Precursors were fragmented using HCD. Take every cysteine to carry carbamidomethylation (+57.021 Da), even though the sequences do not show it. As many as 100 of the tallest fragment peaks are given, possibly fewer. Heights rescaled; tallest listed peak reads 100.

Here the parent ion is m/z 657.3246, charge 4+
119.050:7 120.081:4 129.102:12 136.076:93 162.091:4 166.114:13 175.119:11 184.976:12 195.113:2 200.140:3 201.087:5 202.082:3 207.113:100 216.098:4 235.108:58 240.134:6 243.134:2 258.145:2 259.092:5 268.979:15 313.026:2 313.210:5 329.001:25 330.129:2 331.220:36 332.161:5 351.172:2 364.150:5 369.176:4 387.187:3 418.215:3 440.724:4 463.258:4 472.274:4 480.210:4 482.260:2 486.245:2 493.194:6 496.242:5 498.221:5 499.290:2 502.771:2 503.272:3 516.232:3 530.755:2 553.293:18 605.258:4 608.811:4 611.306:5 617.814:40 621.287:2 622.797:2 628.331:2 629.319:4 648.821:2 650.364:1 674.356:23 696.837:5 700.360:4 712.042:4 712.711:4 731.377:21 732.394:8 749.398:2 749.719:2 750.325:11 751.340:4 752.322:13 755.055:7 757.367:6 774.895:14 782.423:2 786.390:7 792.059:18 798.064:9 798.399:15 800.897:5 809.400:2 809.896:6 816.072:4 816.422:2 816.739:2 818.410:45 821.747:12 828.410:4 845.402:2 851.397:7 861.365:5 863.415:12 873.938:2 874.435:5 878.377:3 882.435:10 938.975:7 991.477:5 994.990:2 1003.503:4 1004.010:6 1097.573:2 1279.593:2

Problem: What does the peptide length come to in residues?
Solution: Residue count: 23.

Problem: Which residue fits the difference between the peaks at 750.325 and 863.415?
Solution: The spacing comes out at 113.090. That corresponds to leucine or isoleucine (L/I), residue mass 113.084.

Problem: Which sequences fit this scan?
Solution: YAEEKEIQSSNLETAMSVIGDRR (0.99)

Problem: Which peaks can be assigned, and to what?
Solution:
mz,ion
207.113,a2
136.076,immonium Y
235.108,b2
818.410,y15++
617.814,y11++
331.220,y2
674.356,y12++
731.377,y13++
553.293,y10++
798.399,y21+++ isotope
774.895,y14++
166.114,y2++
821.747,y22+++
863.415,b7
750.325,b6
175.119,y1
882.435,y16++
798.064,y21+++
938.975,y17++
755.055,y20+++
240.134,int(EK-H2O)
493.194,b4
809.896,y15-NH3++
1004.010,y18++ isotope
364.150,b3
496.242,b8++
991.477,b8
201.087,int(AE)
313.210,y2-H2O
696.837,b12++
259.092,int(EE)
369.176,int(EEK-H2O)
1003.503,y18++
712.042,y19+++
216.098,int(QS)
608.811,y11-H2O++
503.272,y4
202.082,int(SN)
387.187,int(EEK)
516.232,int(EEKE)
486.245,y4-NH3
994.990,y18-NH3++
502.771,y9++
258.145,int(EK)
330.129,int(AEE)
845.402,b7-H2O
243.134,y4-H2O++
530.755,b9-H2O++
499.290,int(KEIQ)
809.400,y15-H2O++
621.287,b5

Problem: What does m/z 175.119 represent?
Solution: The identity of the m/z 175.119 peak is y1: the last residue (R), charge 1+.